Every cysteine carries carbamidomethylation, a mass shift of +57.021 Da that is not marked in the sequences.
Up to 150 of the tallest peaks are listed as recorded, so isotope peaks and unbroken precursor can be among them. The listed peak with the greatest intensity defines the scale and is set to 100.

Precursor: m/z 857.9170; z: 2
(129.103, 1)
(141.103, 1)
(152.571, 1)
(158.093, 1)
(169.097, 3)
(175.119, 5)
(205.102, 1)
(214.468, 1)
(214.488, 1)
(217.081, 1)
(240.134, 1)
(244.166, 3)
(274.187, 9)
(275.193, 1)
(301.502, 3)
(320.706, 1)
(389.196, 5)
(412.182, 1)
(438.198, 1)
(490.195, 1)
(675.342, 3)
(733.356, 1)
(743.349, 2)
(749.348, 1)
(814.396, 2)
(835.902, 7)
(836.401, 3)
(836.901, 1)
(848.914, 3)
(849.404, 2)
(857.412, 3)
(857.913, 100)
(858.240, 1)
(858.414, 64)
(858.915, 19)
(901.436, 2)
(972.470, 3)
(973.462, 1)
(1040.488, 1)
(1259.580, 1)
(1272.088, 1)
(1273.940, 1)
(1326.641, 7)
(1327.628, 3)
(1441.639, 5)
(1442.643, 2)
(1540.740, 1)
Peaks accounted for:
175.119: y1
274.187: y2
675.342: y7
901.436: y9
972.470: y10
1326.641: y14
389.196: b3
743.349: b7
814.396: b8
1040.488: b10
1441.639: b15
158.093: y1-NH3
733.356: y15-NH3²⁺
205.102: a2
848.914: p-H2O²⁺
849.404: p-NH3²⁺
857.913: p²⁺
141.103: int(PA-CO)
169.097: int(PA)
275.193: y2 M+1
858.414: p²⁺ M+1
858.915: p²⁺ M+2
1442.643: b15 M+1
Proposed sequence: TMRPAGEAPEGASGEVR (prob. 90%)
Elemental formula: C69H115N23O26S | Calculated mass: 1713.8104 Da | Mass error: +5.3 ppm | Explained intensity: 86% | Bonds covered: 6 of 16 | Residues whose order the peaks leave open: T1-R3, P4-E7, P9-E10, G11-E15

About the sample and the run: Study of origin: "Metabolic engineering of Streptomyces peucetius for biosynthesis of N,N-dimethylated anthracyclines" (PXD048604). The biological source of the sample is Streptomyces peucetius subsp. caesius. Digestion was done with trypsin. The peptide ions were fragmented by HCD; the mass spectrometer was Q Exactive HF.